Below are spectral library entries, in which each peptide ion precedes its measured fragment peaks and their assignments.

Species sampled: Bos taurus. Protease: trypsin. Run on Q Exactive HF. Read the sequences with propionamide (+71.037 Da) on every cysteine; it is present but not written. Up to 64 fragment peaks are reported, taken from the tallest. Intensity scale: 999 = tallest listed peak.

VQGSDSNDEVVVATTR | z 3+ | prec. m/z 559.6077
120.081 : 111
127.087 : 97
129.066 : 68
129.102 : 147
136.076 : 103
145.097 : 407
155.081 : 189
171.150 : 87
173.092 : 280
175.119 : 228 "y1"
185.063 : 60
208.247 : 69
209.397 : 84
212.976 : 163
216.097 : 212
226.118 : 85
228.136 : 66 "b2"
239.114 : 86
242.150 : 72
244.166 : 121
289.162 : 348
369.437 : 60
377.213 : 79 "y3"
430.253 : 81
448.251 : 316 "y4"
454.206 : 74
473.435 : 56
482.197 : 112
506.239 : 72
515.330 : 999
524.243 : 123
547.318 : 399 "y5"
551.259 : 105
567.293 : 93
580.260 : 171
595.280 : 118
619.288 : 119
630.775 : 92
631.284 : 167
646.388 : 414 "y6"
716.802 : 165
745.453 : 125 "y7"
752.323 : 270
803.316 : 109 "b8"
824.037 : 71
838.403 : 94
877.402 : 146
909.369 : 479
915.332 : 81 "b9-NH3"
932.346 : 124 "b9"
933.363 : 81
939.290 : 75
1022.449 : 220
1674.042 : 77
Chance of being right: 99%

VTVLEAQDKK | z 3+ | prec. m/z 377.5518
84.045 : 346 "immonium E-H2O"
84.081 : 330 "immonium K-NH3"
86.097 : 999 "immonium L/I"
88.040 : 64 "immonium D"
101.072 : 109 "immonium Q"
102.055 : 135 "immonium E"
110.071 : 544
120.081 : 536
128.082 : 65
128.107 : 133
129.066 : 114
129.102 : 492 "y1-H2O"
130.065 : 76
130.087 : 166 "y1-NH3"
136.076 : 97
147.113 : 627 "y1"
155.118 : 60
159.092 : 79
166.061 : 68
171.076 : 109
173.129 : 766 "a2"
175.119 : 358
176.119 : 119
185.165 : 242
187.108 : 72 "y3-NH3²⁺"
189.087 : 92
193.145 : 59
201.124 : 358 "b2"
203.119 : 201
213.160 : 72
215.139 : 97
225.098 : 108
226.154 : 83
231.097 : 136
237.135 : 176
243.135 : 64
244.165 : 320
251.122 : 102
260.197 : 58
262.150 : 91
270.122 : 67
275.208 : 162 "y2"
295.655 : 76
303.575 : 70
322.186 : 73
324.165 : 60
334.148 : 77
352.160 : 99
398.694 : 202
399.203 : 106
407.700 : 120
416.230 : 164 "y7²⁺"
453.211 : 63
465.768 : 80 "y8²⁺"
474.262 : 73
475.257 : 83
493.254 : 85
506.241 : 75
589.329 : 169 "y5"
590.305 : 360
606.304 : 85
677.337 : 294
718.369 : 289 "y6"
831.454 : 232 "y7"
Chance of being right: 99%

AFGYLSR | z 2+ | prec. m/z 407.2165
70.066 : 228
72.081 : 999
84.054 : 59
84.081 : 67
86.097 : 931 "immonium L/I"
87.056 : 52
110.072 : 81
120.081 : 821 "immonium F"
129.102 : 152
130.087 : 68
147.112 : 181
157.133 : 633
171.149 : 183
173.128 : 257
175.119 : 173 "y1"
183.113 : 81
185.129 : 240
191.118 : 851 "a2"
191.920 : 68
196.144 : 109
197.128 : 174
199.144 : 82
201.123 : 173
205.096 : 85
212.955 : 105
212.977 : 133
214.155 : 104
218.149 : 143
219.112 : 161 "b2"
224.139 : 91
228.134 : 121
246.030 : 55
250.968 : 56
276.135 : 73 "b3"
286.177 : 60
303.546 : 58
303.581 : 55
314.171 : 91
317.218 : 56
369.222 : 96
371.695 : 61 "y6²⁺"
375.230 : 154 "y3"
376.692 : 56
383.209 : 55
501.342 : 92
515.288 : 90
538.299 : 108 "y4"
571.345 : 75
589.486 : 66
595.319 : 661 "y5"
596.330 : 151
614.359 : 127
630.378 : 278
681.376 : 60
Chance of being right: 95%

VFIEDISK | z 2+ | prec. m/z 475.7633
70.066 : 179
72.081 : 999 "immonium V"
74.060 : 33
84.045 : 39 "immonium E-H2O"
84.081 : 78 "immonium K-NH3"
86.097 : 519 "immonium L/I"
87.055 : 32
101.071 : 21
102.055 : 48 "immonium E"
110.071 : 36
120.081 : 566 "immonium F"
129.102 : 151 "y1-H2O"
130.085 : 45 "y1-NH3"
136.075 : 78
138.054 : 20
143.117 : 32
147.112 : 144 "y1"
157.133 : 175
169.096 : 38
171.112 : 20
173.129 : 70 "internal IS-CO"
175.119 : 89
183.076 : 56
185.092 : 20
185.128 : 44
187.108 : 72
200.103 : 141
201.123 : 47 "internal IS"
215.102 : 75
216.133 : 24 "y2-H2O"
219.149 : 558 "a2"
233.163 : 49 "internal FI-CO"
234.145 : 105 "y2"
237.124 : 56
240.132 : 29
243.133 : 23 "internal IE"
244.164 : 42
247.144 : 197 "b2"
258.145 : 122
261.159 : 32 "internal FI"
276.155 : 142
329.144 : 39
342.130 : 22
347.230 : 61 "y3"
358.160 : 99 "internal IED"
375.205 : 157
377.145 : 24
387.188 : 27
425.217 : 27
441.217 : 23
443.246 : 33
462.254 : 66 "y4"
469.543 : 68
469.870 : 32
505.226 : 29 "internal FIED"
573.281 : 23 "y5-H2O"
591.297 : 145 "y5"
651.315 : 51
704.251 : 21
704.381 : 294 "y6"
735.388 : 34
766.346 : 24
850.399 : 26
851.448 : 94 "y7"
Chance of being right: 99%

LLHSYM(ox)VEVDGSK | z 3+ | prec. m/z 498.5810
110.071 : 451 "immonium H"
120.081 : 342
129.102 : 999 "y1-H2O"
130.086 : 253 "y1-NH3"
136.075 : 411 "immonium Y"
147.058 : 187
147.113 : 530 "y1"
152.070 : 133
159.076 : 170
169.132 : 111
171.149 : 144
175.120 : 635
183.113 : 161
185.165 : 356
191.081 : 155
199.179 : 223 "a2"
201.065 : 733
201.123 : 201
209.103 : 137
213.158 : 130
215.139 : 187
227.102 : 149
228.133 : 126
234.143 : 121 "y2"
235.144 : 164
240.133 : 112
246.127 : 126
255.147 : 112
288.202 : 217
291.165 : 473 "y3"
294.669 : 254
319.161 : 113
335.186 : 192
349.187 : 643
369.733 : 251
381.182 : 181 "b6²⁺"
381.249 : 170
384.721 : 111
389.252 : 156
389.762 : 208
406.191 : 375 "y4"
476.262 : 264
481.719 : 120
488.320 : 205
505.258 : 469 "y5"
538.258 : 145
547.268 : 130
588.337 : 686
601.402 : 196
616.294 : 199 "y6-H2O"
634.299 : 347 "y6"
661.367 : 226
667.336 : 329
689.382 : 267
691.354 : 409
698.347 : 122
719.381 : 121
733.369 : 282 "y7"
753.444 : 127
761.365 : 381 "b6"
778.388 : 431
783.378 : 129
919.399 : 111
1012.586 : 199
Chance of being right: 99%

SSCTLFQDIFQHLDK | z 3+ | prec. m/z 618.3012
129.066 : 177
129.102 : 999 "y1-H2O"
130.032 : 170
130.086 : 313 "y1-NH3"
136.076 : 817
143.118 : 246
147.058 : 424
147.076 : 294 "a2"
147.113 : 587 "y1"
157.134 : 169
157.669 : 157
158.093 : 306
159.092 : 403
169.133 : 181
171.076 : 158
171.112 : 150
175.071 : 265 "b2"
175.119 : 583
185.165 : 446
186.088 : 300
187.144 : 274
197.128 : 234
201.123 : 343
213.159 : 249
222.736 : 138
226.081 : 243
233.165 : 248
249.123 : 531
251.152 : 142
261.156 : 146
262.140 : 163 "y2"
272.172 : 528
276.101 : 137
276.134 : 157
299.687 : 160
303.567 : 234
333.154 : 270
371.177 : 174
486.098 : 140
512.282 : 252 "y4"
598.365 : 365
604.328 : 144
611.300 : 185
642.343 : 149
645.831 : 198 "y10²⁺"
652.326 : 189
669.401 : 223
702.377 : 234 "y11²⁺"
724.391 : 257
751.393 : 309
752.882 : 227 "y12²⁺"
769.393 : 281 "y6-H2O"
787.412 : 324 "y6"
811.397 : 193
882.489 : 339 "y7-H2O"
914.460 : 219
943.161 : 142
969.511 : 161
1013.555 : 142
1015.527 : 439 "y8"
1016.510 : 153
1097.578 : 176
1126.513 : 155
1290.644 : 201 "y10"
Chance of being right: 99%